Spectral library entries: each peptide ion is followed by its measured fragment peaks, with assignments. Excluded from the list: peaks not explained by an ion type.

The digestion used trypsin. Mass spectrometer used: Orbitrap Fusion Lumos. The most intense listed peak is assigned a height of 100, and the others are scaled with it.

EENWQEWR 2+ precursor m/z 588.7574
(102.055,14) a1
(158.092,6) y1-NH3
(159.091,44) W immonium
(175.119,33) y1
(231.097,30) a2
(241.081,26) b2-H2O
(258.108,4) int. QE
(259.092,17) b2
(273.134,14) int. NW-CO
(301.129,5) int. NW
(315.143,4) int. WQ
(344.170,6) y2-NH3
(355.122,20) b3-H2O
(361.198,83) y2
(373.134,7) b3
(451.201,3) y6-NH3^2
(472.230,12) y3-H2O
(490.239,71) y3
(541.202,12) b4-H2O
(600.285,10) y4-H2O
(601.272,33) y4-NH3
(618.299,100) y4
(787.351,5) y5-NH3
(804.376,60) y5
(901.396,15) y6-NH3
(918.420,77) y6
Match confidence: almost certain, 99%